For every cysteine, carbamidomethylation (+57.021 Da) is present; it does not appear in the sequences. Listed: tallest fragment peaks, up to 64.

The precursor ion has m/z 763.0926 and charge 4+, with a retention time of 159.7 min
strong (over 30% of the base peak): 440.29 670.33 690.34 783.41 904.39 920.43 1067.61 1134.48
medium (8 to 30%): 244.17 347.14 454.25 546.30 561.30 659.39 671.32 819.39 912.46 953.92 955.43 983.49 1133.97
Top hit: MNTLFMHCRPGFEGEVCAEISEHAAR
P(correct): 90%
Next best: -
Mods: only the fixed ones; Chemical formula: C128H197N39O40S4; Precursor error: -1.6 ppm; Intensity explained: 43%; Protein: Ribosomal RNA large subunit methyltransferase M (rlmM, Q88L23); Residues: 1-26; Taxon: Pseudomonas putida; Measured neutral mass: 3048.341 Da; Order not fixed by the main ion series: M1-T3, L4-E15, S21-E22, H23-R26
Labelled peaks: 347.14 (b3), 454.25 (y4), 670.33 (y6), 783.41 (y7), 904.39 (b15(2+)), 912.46 (y8), 953.92 (b16(2+)), 983.49 (y9), 1133.97 (b19(2+))
Further peaks fit a co-eluting peptide: GTLELNVHSSVEVTEESGELR, charge 3, m/z 762.38; its peaks: 561.30 (y5), 690.34 (y6), 819.39 (y7), 920.43 (y8)

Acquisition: Species: Pseudomonas putida KT2440. Sample details: strain: PaW85 (KT2440 isogenic); material: whole cells; genotype: truA deletion; medium: M9 glucose + casamino acids; time: mid-log phase. Digestion of the proteins employed trypsin. The spectra were recorded on LTQ Orbitrap XL.